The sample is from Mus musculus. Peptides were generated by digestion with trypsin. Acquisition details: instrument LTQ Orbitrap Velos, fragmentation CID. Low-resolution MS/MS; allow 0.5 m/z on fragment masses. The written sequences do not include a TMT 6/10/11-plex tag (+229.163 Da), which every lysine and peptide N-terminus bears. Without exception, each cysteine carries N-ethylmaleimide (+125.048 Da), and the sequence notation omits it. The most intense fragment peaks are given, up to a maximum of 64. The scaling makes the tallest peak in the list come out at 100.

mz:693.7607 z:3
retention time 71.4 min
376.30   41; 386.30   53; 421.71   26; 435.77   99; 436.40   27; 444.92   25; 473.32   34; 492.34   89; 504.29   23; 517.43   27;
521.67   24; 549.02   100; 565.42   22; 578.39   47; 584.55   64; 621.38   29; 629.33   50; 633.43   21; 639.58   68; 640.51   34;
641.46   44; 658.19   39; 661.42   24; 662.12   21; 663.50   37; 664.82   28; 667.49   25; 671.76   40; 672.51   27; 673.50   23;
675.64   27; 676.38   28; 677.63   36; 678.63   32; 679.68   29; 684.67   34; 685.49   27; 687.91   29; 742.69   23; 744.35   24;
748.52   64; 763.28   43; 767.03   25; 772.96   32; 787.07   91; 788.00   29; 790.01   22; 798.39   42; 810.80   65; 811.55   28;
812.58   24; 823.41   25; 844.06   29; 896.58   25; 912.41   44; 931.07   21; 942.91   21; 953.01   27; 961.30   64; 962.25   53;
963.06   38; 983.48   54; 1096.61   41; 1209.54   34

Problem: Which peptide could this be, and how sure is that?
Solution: AKLVILANNCPALR, 99%

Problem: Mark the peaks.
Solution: b3^2 386.30, b4^2 435.77, y8^2 or b5^2 492.34, y9^2 or b6^2 549.02, b7^2 584.55, b8^2 641.46, parent-18^3 687.91, y6 798.39, b12^2 896.58, y7 912.41, b13^2 953.01, y8 983.48, y9 1096.61, y10 1209.54

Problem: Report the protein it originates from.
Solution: Large ribosomal subunit protein eL30 (Rpl30, P62889), residues 43 to 56.

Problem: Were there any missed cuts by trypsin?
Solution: Cleavage did not occur after K2; the total is 1.

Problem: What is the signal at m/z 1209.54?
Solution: Peak m/z 1209.54 -> y10: the last 10 residues (ILANNCPALR), charge 1+.

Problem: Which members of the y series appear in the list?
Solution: y6, y7, y8, y9 and y10.